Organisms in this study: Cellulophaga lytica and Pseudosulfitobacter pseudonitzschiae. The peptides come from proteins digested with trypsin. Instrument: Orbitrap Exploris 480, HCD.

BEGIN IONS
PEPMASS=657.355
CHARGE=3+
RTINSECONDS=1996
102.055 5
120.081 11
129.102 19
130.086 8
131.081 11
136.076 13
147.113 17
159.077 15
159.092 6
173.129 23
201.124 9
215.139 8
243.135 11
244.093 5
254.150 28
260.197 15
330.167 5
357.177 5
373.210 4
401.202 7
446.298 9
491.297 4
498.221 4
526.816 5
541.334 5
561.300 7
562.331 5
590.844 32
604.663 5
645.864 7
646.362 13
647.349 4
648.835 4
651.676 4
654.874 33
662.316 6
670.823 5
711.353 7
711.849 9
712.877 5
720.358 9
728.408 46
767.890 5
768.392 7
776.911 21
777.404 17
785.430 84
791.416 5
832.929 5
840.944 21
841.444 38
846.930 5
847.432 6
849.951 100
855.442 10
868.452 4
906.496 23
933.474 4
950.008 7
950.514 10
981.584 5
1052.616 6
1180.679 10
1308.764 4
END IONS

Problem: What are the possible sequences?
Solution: ASIENFQGAAHRLESVLK
ID confidence: almost certain

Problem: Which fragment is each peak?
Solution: Imm-E at 102.055, Imm-F at 120.081, y1-H2O at 129.102, y1-NH3 at 130.086, a2 at 131.081, y1 at 147.113, b2 at 159.077, internal SI-CO at 173.129, internal SI at 201.124, y4-NH3(2+) at 215.139, internal IE at 243.135, internal EN at 244.093, b3-H2O at 254.150, y2 at 260.197, internal SIE at 330.167, internal IEN at 357.177, a4 at 373.210, b4 at 401.202, y4 at 446.298, y8(2+) at 491.297, b5-NH3 at 498.221, y9(2+) at 526.816, y10(2+) at 562.331, y11(2+) at 590.844, y16(3+) at 604.663, y12-H2O(2+) at 645.864, y12-NH3(2+) at 646.362, precursor-NH3(3+) at 651.676, y12(2+) at 654.874, b6 at 662.316, y13(2+) at 728.408, y14-NH3(2+) at 776.911, y14(2+) at 785.430, y15-H2O(2+) at 840.944, y15-NH3(2+) at 841.444, b16-H2O(2+) at 846.930, b16-H2O(2+) M+1 at 847.432, y15(2+) at 849.951, y16(2+) at 906.496, y17(2+) at 950.008, y17(2+) M+1 at 950.514, y8 at 981.584, y9 at 1052.616, y11 at 1180.679